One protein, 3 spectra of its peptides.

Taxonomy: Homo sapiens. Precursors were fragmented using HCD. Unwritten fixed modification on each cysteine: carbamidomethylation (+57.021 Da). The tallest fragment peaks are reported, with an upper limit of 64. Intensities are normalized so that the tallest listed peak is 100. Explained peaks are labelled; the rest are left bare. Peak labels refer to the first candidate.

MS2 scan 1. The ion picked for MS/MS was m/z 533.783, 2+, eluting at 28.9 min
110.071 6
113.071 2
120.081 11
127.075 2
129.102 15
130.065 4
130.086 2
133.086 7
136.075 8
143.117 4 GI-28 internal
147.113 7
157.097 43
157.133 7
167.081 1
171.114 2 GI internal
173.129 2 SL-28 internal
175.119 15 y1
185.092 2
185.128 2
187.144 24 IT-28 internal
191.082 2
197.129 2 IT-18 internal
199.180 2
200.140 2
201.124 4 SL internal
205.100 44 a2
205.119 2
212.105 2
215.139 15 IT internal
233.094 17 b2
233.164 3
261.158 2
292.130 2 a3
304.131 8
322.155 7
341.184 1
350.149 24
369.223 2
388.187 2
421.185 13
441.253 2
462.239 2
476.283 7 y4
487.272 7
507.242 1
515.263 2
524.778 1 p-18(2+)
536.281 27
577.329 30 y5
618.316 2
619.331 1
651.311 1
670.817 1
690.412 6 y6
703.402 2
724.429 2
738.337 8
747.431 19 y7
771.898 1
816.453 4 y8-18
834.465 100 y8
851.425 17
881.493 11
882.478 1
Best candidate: TMSGITTSLR
Confidence in the match: firm

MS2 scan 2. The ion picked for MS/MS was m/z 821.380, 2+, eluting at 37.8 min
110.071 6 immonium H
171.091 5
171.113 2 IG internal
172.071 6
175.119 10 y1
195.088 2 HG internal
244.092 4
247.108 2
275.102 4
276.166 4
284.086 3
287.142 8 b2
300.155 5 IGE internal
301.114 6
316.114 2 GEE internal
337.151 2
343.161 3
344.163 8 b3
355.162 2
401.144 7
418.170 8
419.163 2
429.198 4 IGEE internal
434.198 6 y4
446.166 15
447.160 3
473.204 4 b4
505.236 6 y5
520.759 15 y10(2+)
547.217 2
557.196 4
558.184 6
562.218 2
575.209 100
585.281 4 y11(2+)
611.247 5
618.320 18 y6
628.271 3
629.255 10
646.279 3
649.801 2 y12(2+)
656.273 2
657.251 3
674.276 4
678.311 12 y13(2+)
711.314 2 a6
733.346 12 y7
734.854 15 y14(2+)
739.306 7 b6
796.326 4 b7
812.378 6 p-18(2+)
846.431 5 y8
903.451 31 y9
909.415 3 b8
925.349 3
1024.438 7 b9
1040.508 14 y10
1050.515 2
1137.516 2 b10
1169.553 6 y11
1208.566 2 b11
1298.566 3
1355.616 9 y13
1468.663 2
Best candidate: [+42.0106]-MIGEEHGIDLAGSDR
Confidence in the match: firm

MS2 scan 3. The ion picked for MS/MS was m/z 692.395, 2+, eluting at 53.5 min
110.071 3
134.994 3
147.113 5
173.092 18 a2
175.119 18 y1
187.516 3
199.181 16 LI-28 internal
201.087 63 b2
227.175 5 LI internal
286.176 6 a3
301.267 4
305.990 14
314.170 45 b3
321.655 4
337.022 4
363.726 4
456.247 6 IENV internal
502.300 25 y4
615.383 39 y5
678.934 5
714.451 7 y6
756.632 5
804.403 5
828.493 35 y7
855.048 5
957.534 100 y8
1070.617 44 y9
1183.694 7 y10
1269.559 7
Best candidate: AELIENVLEVVR
Confidence in the match: firm

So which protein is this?
Tubulin beta-1 chain (TUBB1, Q9H4B7).

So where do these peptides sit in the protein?
MIGEEHGIDLAGSDR (23-37), AELIENVLEVVR (110-121), TMSGITTSLR (232-241).

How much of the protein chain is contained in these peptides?
The protein has 451 residues and they cover 37 of them (8%).